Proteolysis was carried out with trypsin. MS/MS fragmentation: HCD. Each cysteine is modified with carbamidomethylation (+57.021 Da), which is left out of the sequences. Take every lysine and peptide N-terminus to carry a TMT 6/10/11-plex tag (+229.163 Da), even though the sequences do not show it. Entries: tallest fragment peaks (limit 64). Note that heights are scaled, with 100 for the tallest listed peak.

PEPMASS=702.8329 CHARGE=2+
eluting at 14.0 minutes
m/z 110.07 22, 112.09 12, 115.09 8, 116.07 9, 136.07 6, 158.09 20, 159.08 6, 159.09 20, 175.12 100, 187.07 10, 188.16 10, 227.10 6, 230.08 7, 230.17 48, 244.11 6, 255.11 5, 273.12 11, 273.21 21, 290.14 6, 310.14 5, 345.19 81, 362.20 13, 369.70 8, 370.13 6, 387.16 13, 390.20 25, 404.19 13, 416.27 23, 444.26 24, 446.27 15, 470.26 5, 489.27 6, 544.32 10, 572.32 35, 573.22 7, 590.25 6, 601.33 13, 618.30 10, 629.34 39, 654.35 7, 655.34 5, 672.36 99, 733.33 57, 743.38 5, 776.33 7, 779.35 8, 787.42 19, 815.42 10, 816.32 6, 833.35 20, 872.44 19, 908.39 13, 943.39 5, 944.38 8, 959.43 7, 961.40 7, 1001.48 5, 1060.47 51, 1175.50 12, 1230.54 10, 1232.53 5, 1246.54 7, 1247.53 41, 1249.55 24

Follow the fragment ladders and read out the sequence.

Neutral precursor mass: 1403.651 Da, from m/z 702.8329 at charge 2+.

From the C-terminus, the y series, with water plus one proton (19.018) as its origin:
y1 175.12: +156.10 = R
y2 290.14: +115.02 = D
y3 404.19: +114.05 = N
y 590.25: +186.06 = possibly W, or A + D, or E + G (order not shown)
y 776.33: +186.08 = W
y 833.35: +57.02 = G
y 961.40: +128.05 = Q
y 1060.47: +99.07 = V
Delta mass, final y ion to intact peptide (MH+): 344.19 = D with the terminal +229.16

b series (read from the N-terminus; start 1.007, a proton):
b1 345.19: +344.18 = D with the terminal +229.16
b2 444.26: +99.07 = V
b3 572.32: +128.06 = Q
b4 629.34: +57.02 = G
b5 815.42: +186.08 = W
b6 872.44: +57.02 = G
b7 1001.48: +129.04 = E
b9 1230.54: +229.06 = possibly D + N (order not shown)
MH+ minus water minus the last b ion: 156.11 = R

Peptide match DVQGWGENDR; calc. mass 1403.663 Da.

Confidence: firm, 99%
Marked peaks: 112.09 [immonium R-17], 158.09 [y1-17], 159.08 [GE-28 internal], 159.09 [immonium W], 175.12 [y1], 187.07 [GE internal], 230.08 [ND internal], 230.17 [whole tag], 244.11 [GW internal], 273.12 [y2-17], 290.14 [y2], 345.19 [b1], 387.16 [y3-17], 404.19 [y3], 416.27 [a2], 444.26 [b2], 544.32 [a3], 572.32 [b3], 573.22 [y5-17], 590.25 [y5], 629.34 [b4], 776.33 [y6], 787.42 [a5], 815.42 [b5], 816.32 [y7-17], 833.35 [y7], 872.44 [b6], 943.39 [y8-18], 944.38 [y8-17], 961.40 [y8], 1001.48 [b7], 1060.47 [y9], 1230.54 [b9]
Likely co-fragmented peptide: CVEDPETGLR, charge 2, m/z 702.85; its peaks: 446.27 [y4], 489.27 [b2], 618.30 [b3], 672.36 [y6], 733.33 [b4], 959.43 [b6]